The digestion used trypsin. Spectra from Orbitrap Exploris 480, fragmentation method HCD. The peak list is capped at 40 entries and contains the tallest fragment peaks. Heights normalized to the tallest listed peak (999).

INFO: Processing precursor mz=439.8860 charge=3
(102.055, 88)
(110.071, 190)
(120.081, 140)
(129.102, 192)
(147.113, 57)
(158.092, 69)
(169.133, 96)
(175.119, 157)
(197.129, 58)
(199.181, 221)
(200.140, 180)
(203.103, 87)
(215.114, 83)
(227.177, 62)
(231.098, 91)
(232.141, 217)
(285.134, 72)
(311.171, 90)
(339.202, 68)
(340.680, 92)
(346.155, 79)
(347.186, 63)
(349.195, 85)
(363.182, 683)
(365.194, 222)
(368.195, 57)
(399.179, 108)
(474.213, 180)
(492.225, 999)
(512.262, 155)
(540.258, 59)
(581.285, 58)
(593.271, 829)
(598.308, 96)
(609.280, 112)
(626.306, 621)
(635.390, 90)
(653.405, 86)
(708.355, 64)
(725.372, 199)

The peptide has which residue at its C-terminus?
That is arginine (R).

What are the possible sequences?
NIHFNVTEMGR
How sure: firm, 99%

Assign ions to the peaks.
immonium E (102.055) | immonium H (110.071) | immonium F (120.081) | y1-NH3 (158.092) | y1 (175.119) | a2 (200.140) | TE-CO internal (203.103) | y2-NH3 (215.114) | TE internal (231.098) | y2 (232.141) | HF internal (285.134) | y3-NH3 (346.155) | b3-H2O (347.186) | y3 (363.182) | b3 (365.194) | HFN internal (399.179) | y4-H2O (474.213) | y4 (492.225) | b4 (512.262) | y5 (593.271) | a5 (598.308) | b5-NH3 (609.280) | b5 (626.306) | b6 (725.372)

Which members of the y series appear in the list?
y1, y2, y3, y4 and y5.

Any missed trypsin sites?
Count: 0.

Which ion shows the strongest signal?
Identity of m/z 492.225: y4 - the last 4 residues (EMGR), charge 1+.

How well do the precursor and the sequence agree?
The error is +5.0 ppm relative to the theoretical m/z of 439.8838.